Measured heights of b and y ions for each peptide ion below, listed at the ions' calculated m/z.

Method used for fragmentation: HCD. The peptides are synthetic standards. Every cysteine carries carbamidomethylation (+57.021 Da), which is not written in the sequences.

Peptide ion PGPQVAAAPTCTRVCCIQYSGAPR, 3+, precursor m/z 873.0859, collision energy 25
155.081 : 45 b2
175.119 : 32 y1
272.172 : 33 y2
380.193 : 258 b4
479.261 : 376 b5
550.298 : 181 b6
621.336 : 120 b7
692.373 : 176 b8
778.384 : 39 y7
784.377 : 26 y13++
863.895 : 110 b16++
963.443 : 613 y16++
998.961 : 388 y17++
1034.480 : 552 y18++
1069.998 : 999 y19++
1109.514 : 31 b20++
1119.532 : 366 y20++
1183.562 : 73 y21++
1260.599 : 48 y23++

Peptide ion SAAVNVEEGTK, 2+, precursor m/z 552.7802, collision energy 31
147.113 : 57 y1
159.076 : 463 b2
230.114 : 675 b3
248.160 : 16 y2
305.182 : 122 y3
329.182 : 107 b4
388.693 : 27 y7++
434.225 : 94 y4
438.227 : 47 y8++
443.225 : 45 b5
473.746 : 24 y9++
509.264 : 11 y10++
542.293 : 18 b6
563.267 : 260 y5
662.336 : 220 y6
776.378 : 999 y7
875.447 : 390 y8
946.484 : 423 y9

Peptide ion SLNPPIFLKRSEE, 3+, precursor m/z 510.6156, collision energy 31
148.060 : 96 y1
201.123 : 301 b2
315.166 : 33 b3
454.745 : 55 y7++
511.287 : 524 y8++
520.236 : 56 y4
559.814 : 364 y9++
608.340 : 999 y10++
648.331 : 116 y5
665.362 : 224 y11++
761.415 : 100 y6
908.484 : 169 y7
1021.568 : 48 y8
1118.620 : 242 y9

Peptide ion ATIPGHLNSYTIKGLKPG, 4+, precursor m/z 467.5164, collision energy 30
173.092 : 537 y2
300.197 : 43 y6++
301.187 : 47 y3
471.293 : 128 y5
476.605 : 209 y13+++
495.612 : 84 y14+++
527.963 : 999 y15+++
532.311 : 31 y10++
565.658 : 131 y16+++
589.332 : 45 y11++
599.388 : 106 y6
645.874 : 85 y12++
712.472 : 22 y7
714.404 : 39 y13++
742.915 : 47 y14++
791.441 : 84 y15++
813.519 : 40 y8

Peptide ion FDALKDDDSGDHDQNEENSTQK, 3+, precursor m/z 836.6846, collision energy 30
147.113 : 192 y1
263.103 : 479 b2
275.171 : 131 y2
334.140 : 999 b3
376.219 : 103 y3
447.224 : 100 b4
463.251 : 90 y4
577.294 : 74 y5
658.773 : 107 b12++
665.287 : 305 y11++
690.346 : 111 b6
706.337 : 114 y6
716.287 : 328 b13++
780.316 : 122 b14++
794.827 : 250 y14++
805.373 : 118 b7
901.859 : 109 b16++
909.854 : 104 y16++
920.400 : 237 b8
949.422 : 119 y8
966.380 : 125 b17++
967.368 : 654 y17++
1023.401 : 251 b18++
1031.415 : 449 y18++
1077.481 : 224 y9
1087.957 : 146 y19++
1123.476 : 95 y20++
1179.480 : 176 b11
1181.471 : 138 b21++
1192.508 : 213 y10

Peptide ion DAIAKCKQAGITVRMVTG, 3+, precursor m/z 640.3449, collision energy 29
177.087 : 325 y2
187.071 : 711 b2
300.155 : 660 b3
371.193 : 242 b4
458.239 : 173 b8++
493.758 : 229 b9++
563.297 : 207 y5
662.365 : 237 y6
710.874 : 229 y13++
763.413 : 999 y7
774.921 : 435 y14++
787.413 : 246 b7
810.440 : 838 y15++
822.440 : 148 b15++
866.982 : 246 y16++
871.974 : 337 b16++
876.497 : 217 y8
933.519 : 638 y9
1004.556 : 445 y10
1132.614 : 148 y11

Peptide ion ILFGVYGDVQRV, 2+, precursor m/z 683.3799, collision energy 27
227.175 : 409 b2
274.187 : 70 y2
374.244 : 69 b3
431.265 : 96 b4
501.314 : 96 y4
530.334 : 121 b5
570.296 : 304 y10++
673.363 : 567 y6
836.426 : 999 y7
935.495 : 149 y8
992.516 : 606 y9
1139.584 : 759 y10

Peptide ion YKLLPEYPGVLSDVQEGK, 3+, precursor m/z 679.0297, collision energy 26
147.113 : 14 y1
204.134 : 87 y2
280.656 : 4 y5++
292.166 : 65 b2
333.177 : 68 y3
372.718 : 9 b6++
381.685 : 22 y7++
405.250 : 55 b3
438.227 : 141 y8++
454.250 : 25 b7++
461.235 : 90 y4
487.761 : 10 y9++
502.776 : 18 b8++
518.334 : 356 b4
531.287 : 44 b9++
560.304 : 155 y5
564.798 : 999 y11++
580.821 : 158 b10++
615.386 : 10 b5
637.363 : 47 b11++
646.330 : 150 y12++
675.331 : 267 y6
680.879 : 20 b12++
738.393 : 14 b13++
744.429 : 192 b6
759.378 : 338 y14++
762.363 : 930 y7
815.920 : 18 y15++
875.447 : 639 y8
907.492 : 454 b7
936.509 : 5 y17++
974.515 : 72 y9
1031.537 : 192 y10
1061.567 : 217 b9
1128.589 : 271 y11
1160.635 : 270 b10
1273.719 : 18 b11
1291.653 : 17 y12
1475.778 : 6 b13

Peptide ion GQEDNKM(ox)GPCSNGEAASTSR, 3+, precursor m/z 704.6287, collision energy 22
186.087 : 639 b2
450.231 : 460 y4
521.268 : 397 y5
592.305 : 720 y6
618.767 : 252 y12++
647.278 : 313 y13++
667.759 : 443 b12++
696.269 : 433 b13++
720.796 : 228 y14++
721.348 : 214 y7
760.791 : 507 b14++
778.369 : 628 y8
784.843 : 273 y15++
796.309 : 290 b15++
819.330 : 248 b7
831.828 : 194 b16++
841.865 : 429 y16++
899.378 : 851 y17++
963.899 : 999 y18++
979.444 : 267 y10

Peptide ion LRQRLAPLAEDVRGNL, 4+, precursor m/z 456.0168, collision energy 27
132.102 : 78 y1
246.829 : 11 b6+++
277.680 : 5 b4++
279.180 : 26 b7+++
279.672 : 2 y5++
303.166 : 3 y3
334.222 : 5 b5++
337.185 : 5 y6++
340.554 : 2 b9+++
369.740 : 260 b6++
401.706 : 3 y7++
418.267 : 49 b7++
437.225 : 4 y8++
459.267 : 81 y4
474.809 : 673 b8++
506.967 : 57 b13+++
510.327 : 669 b9++
525.974 : 33 b14+++
558.336 : 234 y5
563.988 : 999 b15+++
569.992 : 6 y15+++
574.849 : 147 b10++
632.362 : 299 b11++
673.363 : 216 y6
681.896 : 4 b12++
802.405 : 64 y7
873.442 : 15 y8

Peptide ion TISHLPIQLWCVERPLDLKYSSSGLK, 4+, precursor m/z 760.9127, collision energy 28
147.113 : 200 y1
215.139 : 190 b2
371.193 : 64 y7++
435.240 : 155 y8++
439.230 : 180 b4
445.758 : 280 b8++
491.282 : 62 y5
491.782 : 999 y9++
502.300 : 115 b9++
552.314 : 615 b5
578.314 : 190 y6
680.019 : 174 y17+++
717.714 : 122 y18+++
741.378 : 727 y7
762.451 : 130 b7
796.936 : 202 y14++
830.446 : 863 y21+++
846.470 : 198 y15++
868.140 : 266 y22+++
890.509 : 341 b8
926.485 : 588 y16++
942.837 : 175 y24+++
1003.594 : 262 b9
1019.525 : 582 y17++
1030.043 : 689 b17++
1076.067 : 162 y18++
1245.165 : 108 y21++

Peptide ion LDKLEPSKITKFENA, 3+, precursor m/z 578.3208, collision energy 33
204.098 : 376 y2
229.118 : 387 b2
300.174 : 23 b5++
333.140 : 66 y3
348.700 : 60 b6++
357.213 : 340 b3
392.216 : 20 b7++
411.721 : 52 y7++
456.263 : 128 b8++
470.297 : 446 b4
475.769 : 163 y8++
480.209 : 131 y4
512.805 : 143 b9++
519.285 : 117 y9++
563.329 : 301 b10++
567.811 : 890 y10++
599.340 : 999 b5
608.304 : 263 y5
627.377 : 59 b11++
632.333 : 133 y11++
688.875 : 343 y12++
696.393 : 58 b6
700.911 : 86 b12++
709.352 : 916 y6
752.922 : 614 y13++
765.432 : 301 b13++
783.425 : 250 b7
810.436 : 584 y14++
822.436 : 598 y7
822.454 : 598 b14++
911.520 : 200 b8
950.531 : 101 y8
1024.604 : 19 b9
1037.563 : 61 y9
1134.615 : 299 y10
1263.658 : 55 y11

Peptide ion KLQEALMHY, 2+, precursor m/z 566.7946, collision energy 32
182.081 : 51 y1
242.186 : 115 b2
317.655 : 6 y5++
319.140 : 999 y2
342.208 : 5 b6++
370.245 : 78 b3
446.205 : 17 y7++
450.181 : 270 y3
476.258 : 200 b8++
499.287 : 42 b4
502.747 : 7 y8++
563.265 : 105 y4
570.325 : 71 b5
634.302 : 152 y5
683.409 : 205 b6
763.344 : 153 y6
814.449 : 511 b7
891.403 : 227 y7
951.508 : 27 b8
1004.487 : 195 y8

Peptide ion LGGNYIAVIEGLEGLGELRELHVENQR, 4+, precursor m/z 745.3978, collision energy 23
171.113 : 166 b2
175.119 : 52 y1
228.134 : 92 b3
342.177 : 119 b4
448.241 : 77 y7++
505.241 : 202 b5
618.325 : 187 b6
631.338 : 77 y16+++
650.345 : 145 y17+++
689.362 : 135 b7
693.359 : 183 y18+++
711.876 : 39 y11++
731.054 : 336 y19+++
740.387 : 359 y12++
764.077 : 330 y20+++
787.756 : 999 y21+++
788.430 : 836 b8
796.929 : 71 y13++
825.440 : 817 y14++
825.450 : 817 y22+++
879.805 : 216 y23+++
889.961 : 121 y15++
895.474 : 47 y7
917.819 : 55 y24+++
936.826 : 157 y25+++
955.833 : 350 y26+++
975.014 : 129 y17++
1039.535 : 89 y18++
1096.077 : 68 y19++
1167.626 : 62 b22++
1181.130 : 105 y21++